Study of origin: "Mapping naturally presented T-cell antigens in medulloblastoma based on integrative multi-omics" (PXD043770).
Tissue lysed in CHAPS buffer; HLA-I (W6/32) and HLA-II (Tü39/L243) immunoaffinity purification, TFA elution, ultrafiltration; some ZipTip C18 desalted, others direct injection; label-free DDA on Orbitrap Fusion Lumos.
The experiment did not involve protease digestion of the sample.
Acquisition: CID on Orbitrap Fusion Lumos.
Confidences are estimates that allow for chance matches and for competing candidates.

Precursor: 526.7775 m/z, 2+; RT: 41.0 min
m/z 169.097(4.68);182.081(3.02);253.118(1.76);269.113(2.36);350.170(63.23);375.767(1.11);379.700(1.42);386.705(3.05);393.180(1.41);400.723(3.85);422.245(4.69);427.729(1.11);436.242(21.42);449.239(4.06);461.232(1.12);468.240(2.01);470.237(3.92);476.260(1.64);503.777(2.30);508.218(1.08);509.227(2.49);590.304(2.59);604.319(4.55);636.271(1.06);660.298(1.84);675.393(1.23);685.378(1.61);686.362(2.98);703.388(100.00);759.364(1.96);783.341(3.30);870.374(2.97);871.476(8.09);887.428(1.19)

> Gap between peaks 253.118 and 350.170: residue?
The gap is 97.052, which matches proline (P), residue mass 97.053.

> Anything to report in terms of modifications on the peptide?
No, there is none to report.

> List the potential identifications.
LPQHQVPAY
Confidence: 99%

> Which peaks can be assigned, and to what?
| m/z | ion |
|---|---|
| 169.097 | PA internal |
| 182.081 | y1 |
| 253.118 | y2 |
| 350.170 | y3 |
| 400.723 | b7++ |
| 427.729 | b8-NH3++ |
| 436.242 | b8++ |
| 449.239 | y4 |
| 470.237 | y8++ |
| 476.260 | b4 |
| 590.304 | PQHQV internal |
| 604.319 | b5 |
| 675.393 | a6 |
| 685.378 | b6-H2O |
| 686.362 | b6-NH3 |
| 703.388 | b6 |
| 871.476 | b8 |
Looks chimeric with: YPENGVVQM[+15.9949] [z=2] - y3 393.180, b6 660.298, b7 759.364, b8 887.428